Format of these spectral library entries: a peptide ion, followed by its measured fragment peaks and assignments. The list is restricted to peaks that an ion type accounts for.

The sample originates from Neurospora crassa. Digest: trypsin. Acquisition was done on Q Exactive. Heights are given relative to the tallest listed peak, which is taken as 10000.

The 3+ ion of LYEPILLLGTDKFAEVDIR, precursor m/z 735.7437
136.076|10000 imm(Y)
288.203|9438 y2
249.160|9409 a2
120.081|6494 imm(F)
183.149|3892 internal-PI-CO
211.144|3855 internal-PI
324.229|3645 internal-PIL
277.155|3271 b2
175.119|2927 y1
1250.641|2017 y11
199.108|1637 internal-EP-CO
171.113|1375 internal-LG
227.175|1276 internal-IL
199.181|1249 internal-IL-CO
437.313|1216 internal-PILL
849.448|1024 y7
702.379|970 y6
977.547|964 y8
1363.731|956 y12
227.102|886 internal-EP
143.118|790 internal-LG-CO
293.114|739 internal-YE
102.055|719 imm(E)
502.300|691 y4
112.087|677 imm(R-NH3)
682.365|654 y12 2+
158.093|476 y1-NH3
201.088|442 internal-AE
453.273|441 internal-EPIL
738.907|408 y13 2+
Conf.: 99%